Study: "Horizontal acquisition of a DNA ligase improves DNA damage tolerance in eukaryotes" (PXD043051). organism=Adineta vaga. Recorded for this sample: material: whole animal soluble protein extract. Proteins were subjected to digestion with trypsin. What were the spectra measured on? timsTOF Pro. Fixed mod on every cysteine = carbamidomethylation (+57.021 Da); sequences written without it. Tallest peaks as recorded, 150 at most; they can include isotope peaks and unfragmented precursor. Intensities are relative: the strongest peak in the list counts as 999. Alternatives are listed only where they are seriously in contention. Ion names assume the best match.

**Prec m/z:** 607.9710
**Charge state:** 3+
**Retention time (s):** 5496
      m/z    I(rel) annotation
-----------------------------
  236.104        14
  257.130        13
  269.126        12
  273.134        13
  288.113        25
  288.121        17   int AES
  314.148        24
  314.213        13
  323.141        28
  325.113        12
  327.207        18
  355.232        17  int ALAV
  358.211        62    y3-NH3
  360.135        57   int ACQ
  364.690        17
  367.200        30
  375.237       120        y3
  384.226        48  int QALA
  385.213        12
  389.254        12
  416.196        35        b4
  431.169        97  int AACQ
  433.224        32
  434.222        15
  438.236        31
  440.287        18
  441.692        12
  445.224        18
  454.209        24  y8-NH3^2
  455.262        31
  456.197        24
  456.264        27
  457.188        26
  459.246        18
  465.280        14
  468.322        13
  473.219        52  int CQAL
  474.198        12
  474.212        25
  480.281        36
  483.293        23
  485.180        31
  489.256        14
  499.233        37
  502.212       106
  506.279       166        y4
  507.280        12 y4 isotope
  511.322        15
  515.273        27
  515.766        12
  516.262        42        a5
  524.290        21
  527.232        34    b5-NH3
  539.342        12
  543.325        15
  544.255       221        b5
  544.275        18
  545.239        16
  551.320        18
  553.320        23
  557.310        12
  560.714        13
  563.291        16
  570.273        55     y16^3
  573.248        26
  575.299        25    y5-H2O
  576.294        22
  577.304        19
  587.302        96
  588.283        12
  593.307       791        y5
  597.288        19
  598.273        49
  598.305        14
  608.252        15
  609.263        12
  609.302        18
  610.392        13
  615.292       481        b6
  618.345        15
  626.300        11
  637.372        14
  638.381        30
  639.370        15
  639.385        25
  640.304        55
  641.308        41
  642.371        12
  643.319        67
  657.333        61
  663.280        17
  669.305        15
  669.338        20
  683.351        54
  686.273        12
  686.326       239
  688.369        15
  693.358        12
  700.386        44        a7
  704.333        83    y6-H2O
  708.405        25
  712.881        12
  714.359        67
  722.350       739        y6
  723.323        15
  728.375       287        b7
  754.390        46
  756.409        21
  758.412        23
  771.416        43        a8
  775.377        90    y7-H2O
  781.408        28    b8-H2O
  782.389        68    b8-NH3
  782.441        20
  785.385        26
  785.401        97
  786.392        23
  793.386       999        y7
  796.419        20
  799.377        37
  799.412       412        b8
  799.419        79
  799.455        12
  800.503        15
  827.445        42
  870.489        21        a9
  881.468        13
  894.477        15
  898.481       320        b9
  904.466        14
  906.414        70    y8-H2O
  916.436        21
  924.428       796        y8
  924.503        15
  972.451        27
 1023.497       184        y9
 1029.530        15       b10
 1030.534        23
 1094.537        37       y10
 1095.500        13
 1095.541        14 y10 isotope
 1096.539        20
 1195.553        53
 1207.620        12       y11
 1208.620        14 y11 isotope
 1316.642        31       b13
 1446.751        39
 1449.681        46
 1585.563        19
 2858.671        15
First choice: IAACQALAVMAESMLSR
Assignment confidence: almost certain, 99%
Lower-ranked matches: none
Formula: C75H132N22O24S3
Theoretical neutral mass: 1820.8947 Da
Precursor mass error: -1.9 ppm
Cleavages seen: 12 of 16
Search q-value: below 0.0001